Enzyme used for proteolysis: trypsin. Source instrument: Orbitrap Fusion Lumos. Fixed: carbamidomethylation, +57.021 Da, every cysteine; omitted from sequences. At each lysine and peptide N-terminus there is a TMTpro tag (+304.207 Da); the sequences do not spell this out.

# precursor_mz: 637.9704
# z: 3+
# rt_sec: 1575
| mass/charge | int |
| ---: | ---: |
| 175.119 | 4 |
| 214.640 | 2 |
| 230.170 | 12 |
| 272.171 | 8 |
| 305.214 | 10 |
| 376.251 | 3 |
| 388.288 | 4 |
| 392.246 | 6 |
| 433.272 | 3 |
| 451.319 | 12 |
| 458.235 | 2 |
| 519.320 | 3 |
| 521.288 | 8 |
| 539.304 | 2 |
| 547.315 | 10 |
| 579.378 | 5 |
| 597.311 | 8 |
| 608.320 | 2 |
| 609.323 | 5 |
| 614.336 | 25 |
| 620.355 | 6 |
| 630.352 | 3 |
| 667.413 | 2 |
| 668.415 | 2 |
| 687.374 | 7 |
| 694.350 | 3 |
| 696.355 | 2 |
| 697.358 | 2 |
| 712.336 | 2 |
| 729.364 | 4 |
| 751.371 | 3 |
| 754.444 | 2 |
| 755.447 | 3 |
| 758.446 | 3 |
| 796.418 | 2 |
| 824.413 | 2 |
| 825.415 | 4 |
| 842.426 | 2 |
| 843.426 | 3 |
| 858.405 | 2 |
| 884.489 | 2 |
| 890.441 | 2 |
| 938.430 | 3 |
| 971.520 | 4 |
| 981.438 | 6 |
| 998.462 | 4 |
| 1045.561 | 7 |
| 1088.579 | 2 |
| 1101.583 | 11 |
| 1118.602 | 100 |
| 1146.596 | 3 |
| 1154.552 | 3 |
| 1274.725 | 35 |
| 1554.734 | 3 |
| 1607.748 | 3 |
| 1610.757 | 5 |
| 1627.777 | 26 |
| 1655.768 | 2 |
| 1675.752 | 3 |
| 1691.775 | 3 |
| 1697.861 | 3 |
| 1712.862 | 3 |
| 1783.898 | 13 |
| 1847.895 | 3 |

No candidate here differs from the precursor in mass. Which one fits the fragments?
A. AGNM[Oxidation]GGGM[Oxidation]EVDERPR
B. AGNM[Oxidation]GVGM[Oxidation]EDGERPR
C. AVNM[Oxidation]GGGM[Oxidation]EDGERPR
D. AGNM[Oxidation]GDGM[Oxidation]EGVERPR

Answer: B (AGNM[Oxidation]GVGM[Oxidation]EDGERPR).

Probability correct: 0.99
Ions assigned: 175.119 (y(1)), 214.640 (y(3)++), 272.171 (y(2)), 305.214 (whole tag), 376.251 (b(1)), 433.272 (b(2)), 519.320 (a(3)), 539.304 (y(4)-H2O), 547.315 (b(3)), 597.311 (y(5)-NH3), 614.336 (y(5)), 630.352 (b(4)-CH4SO), 687.374 (b(5)-CH4SO), 694.350 (b(4)), 712.336 (y(6)-NH3), 729.364 (y(6)), 751.371 (b(5)), 858.405 (y(7)), 890.441 (b(7)-NH3), 998.462 (y(9)-CH4SO), 1154.552 (y(11)-CH4SO)